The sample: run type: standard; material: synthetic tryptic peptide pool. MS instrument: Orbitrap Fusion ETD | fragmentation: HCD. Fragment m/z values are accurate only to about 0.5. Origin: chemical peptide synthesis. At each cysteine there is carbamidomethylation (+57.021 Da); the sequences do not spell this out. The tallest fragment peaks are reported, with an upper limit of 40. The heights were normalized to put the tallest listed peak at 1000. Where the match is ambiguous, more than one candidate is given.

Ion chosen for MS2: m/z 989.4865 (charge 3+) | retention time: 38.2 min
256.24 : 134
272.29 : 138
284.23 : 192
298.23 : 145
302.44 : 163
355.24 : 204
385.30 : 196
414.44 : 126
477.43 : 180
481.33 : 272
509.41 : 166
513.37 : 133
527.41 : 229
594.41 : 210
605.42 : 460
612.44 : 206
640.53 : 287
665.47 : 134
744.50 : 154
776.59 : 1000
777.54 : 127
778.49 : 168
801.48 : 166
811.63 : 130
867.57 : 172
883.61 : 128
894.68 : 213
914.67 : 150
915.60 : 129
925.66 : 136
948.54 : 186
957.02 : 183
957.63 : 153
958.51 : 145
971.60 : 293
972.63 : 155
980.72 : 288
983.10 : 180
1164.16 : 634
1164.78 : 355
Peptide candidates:
1. GDLPWAPPEAQAPSTAGAGDVAEHQVAPAR (0.60)
Peaks accounted for:
256.24 : 134 (unassigned)
272.29 : 138 (unassigned)
284.23 : 192 (unassigned)
298.23 : 145 (unassigned)
302.44 : 163 (unassigned)
355.24 : 204 (a4)
385.30 : 196 (unassigned)
414.44 : 126 (y4)
477.43 : 180 (unassigned)
481.33 : 272 (unassigned)
509.41 : 166 (unassigned)
513.37 : 133 (y5)
527.41 : 229 (unassigned)
594.41 : 210 (unassigned)
605.42 : 460 (unassigned)
612.44 : 206 (unassigned)
640.53 : 287 (unassigned)
665.47 : 134 (unassigned)
744.50 : 154 (unassigned)
776.59 : 1000 (y24+++)
777.54 : 127 (unassigned)
778.49 : 168 (y7)
801.48 : 166 (unassigned)
811.63 : 130 (unassigned)
867.57 : 172 (y18++)
883.61 : 128 (unassigned)
894.68 : 213 (unassigned)
914.67 : 150 (unassigned)
915.60 : 129 (unassigned)
925.66 : 136 (unassigned)
948.54 : 186 (unassigned)
957.02 : 183 (unassigned)
957.63 : 153 (unassigned)
958.51 : 145 (unassigned)
971.60 : 293 (unassigned)
972.63 : 155 (unassigned)
980.72 : 288 (unassigned)
983.10 : 180 (unassigned)
1164.16 : 634 (y24++)
1164.78 : 355 (unassigned)